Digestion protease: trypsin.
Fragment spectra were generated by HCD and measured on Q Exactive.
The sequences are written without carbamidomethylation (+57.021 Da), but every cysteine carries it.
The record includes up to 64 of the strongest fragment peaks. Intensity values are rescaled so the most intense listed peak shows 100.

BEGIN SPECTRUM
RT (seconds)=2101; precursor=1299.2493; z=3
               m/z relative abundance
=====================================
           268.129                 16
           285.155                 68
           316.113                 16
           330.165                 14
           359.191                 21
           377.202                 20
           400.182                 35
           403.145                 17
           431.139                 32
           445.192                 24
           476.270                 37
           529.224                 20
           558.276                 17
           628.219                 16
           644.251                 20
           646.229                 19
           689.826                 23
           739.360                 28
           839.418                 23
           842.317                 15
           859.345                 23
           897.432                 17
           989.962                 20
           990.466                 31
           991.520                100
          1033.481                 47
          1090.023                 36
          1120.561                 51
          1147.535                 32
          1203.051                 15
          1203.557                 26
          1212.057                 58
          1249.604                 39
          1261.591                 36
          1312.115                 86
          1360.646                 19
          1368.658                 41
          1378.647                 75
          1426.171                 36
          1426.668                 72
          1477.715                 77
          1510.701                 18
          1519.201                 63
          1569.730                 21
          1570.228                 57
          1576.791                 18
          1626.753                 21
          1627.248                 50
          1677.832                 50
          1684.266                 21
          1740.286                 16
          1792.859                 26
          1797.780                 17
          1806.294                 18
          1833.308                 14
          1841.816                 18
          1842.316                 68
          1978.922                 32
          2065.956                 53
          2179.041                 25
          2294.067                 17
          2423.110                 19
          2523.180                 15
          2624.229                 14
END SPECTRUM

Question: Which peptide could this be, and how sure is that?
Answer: NVADEDNTGEDITVEDISGEDTVVEEEPFRDVETK
Conf.: firm, 99%

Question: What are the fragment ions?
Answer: b3-NH3 268.13, b3 285.16, int(ADE) 316.11, int(DIT) 330.17, y3-H2O 359.19, y3 377.20, b4 400.18, int(TGED) 403.15, int(ADED) 431.14, int(TVED) 445.19, y4 476.27, b5 529.22, b6 644.25, y11(2+) 689.83, y12(2+) 739.36, y14(2+) 839.42, b8-NH3 842.32, b8 859.35, y17(2+) 989.96, y17(2+) 13C 990.47, y8 991.52, y18(2+) 1033.48, y19(2+) 1090.02, y9 1120.56, y20(2+) 1147.54, y21-H2O(2+) 1203.05, y21-H2O(2+) 13C 1203.56, y21(2+) 1212.06, y10 1249.60, y22(2+) 1261.59, y23(2+) 1312.12, y11-H2O 1360.65, y24(2+) 1368.66, y11 1378.65, y25(2+) 1426.17, y25(2+) 13C 1426.67, y12 1477.72, y27-NH3(2+) 1510.70, y27(2+) 1519.20, y28(2+) 1569.73, y28(2+) 13C 1570.23, y13 1576.79, y29(2+) 1626.75, y29(2+) 13C 1627.25, y14 1677.83, y30(2+) 1684.27, y15 1792.86, y32-NH3(2+) 1797.78, y32(2+) 1806.29, y33-NH3(2+) 1833.31, y33(2+) 1841.82, y33(2+) 13C 1842.32, y17 1978.92, y18 2065.96, y19 2179.04, y20 2294.07, y21 2423.11

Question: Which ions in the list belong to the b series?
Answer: b3, b4, b5, b6 and b8.

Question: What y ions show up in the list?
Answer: y3, y4, y8, y9, y10, y11, y12, y13, y14, y15, y17, y18, y19, y20, y21, y22, y23, y24, y25, y27, y28, y29, y30, y32 and y33.

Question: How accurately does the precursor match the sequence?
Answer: The calculated m/z equals 1299.2503; accordingly, the error equals -0.8 ppm.

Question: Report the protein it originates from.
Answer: AAA domain-containing protein (Cthe_3191, A3DKA7, Acetivibrio thermocellus), residues 130 to 164.